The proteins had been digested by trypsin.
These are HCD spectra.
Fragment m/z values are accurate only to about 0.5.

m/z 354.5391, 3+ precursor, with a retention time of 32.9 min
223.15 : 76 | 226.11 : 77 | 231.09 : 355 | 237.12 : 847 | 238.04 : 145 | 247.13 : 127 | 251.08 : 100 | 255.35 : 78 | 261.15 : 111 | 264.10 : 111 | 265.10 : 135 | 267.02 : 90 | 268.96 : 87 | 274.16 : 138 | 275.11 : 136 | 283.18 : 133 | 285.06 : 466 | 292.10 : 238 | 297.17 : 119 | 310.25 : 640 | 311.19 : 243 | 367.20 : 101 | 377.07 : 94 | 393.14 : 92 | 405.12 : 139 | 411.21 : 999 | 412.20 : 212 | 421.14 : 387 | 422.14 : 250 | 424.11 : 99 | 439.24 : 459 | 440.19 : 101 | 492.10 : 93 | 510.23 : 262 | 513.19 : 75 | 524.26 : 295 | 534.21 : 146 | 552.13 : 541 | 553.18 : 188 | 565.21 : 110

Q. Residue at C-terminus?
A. Lysine [K].

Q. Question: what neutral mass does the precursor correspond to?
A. From (m/z − 1.00728) × 3 we get 1060.595 Da.

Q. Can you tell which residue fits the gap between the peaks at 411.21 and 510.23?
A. Spacing 99.02 -> valine (V), residue mass 99.07.

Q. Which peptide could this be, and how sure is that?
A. KYFLVTYK
Chance of being right: 0.99

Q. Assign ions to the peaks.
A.
411.21: y3
310.25: y2
439.24: b3
510.23: y4
292.10: b2
412.20: y3 isotope
274.16: b2-H2O
264.10: a2
440.19: b3 isotope
393.14: y3-H2O

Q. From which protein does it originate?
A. Tyrosine--tRNA ligase 1 (tyrS1, P22326), residues 415 to 422.

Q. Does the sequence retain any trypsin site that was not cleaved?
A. Yes, 1; the enzyme did not cut after K1.

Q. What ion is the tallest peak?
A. The peak at m/z 411.21 is assigned to y3, which represents the last 3 residues (TYK), charge 1+.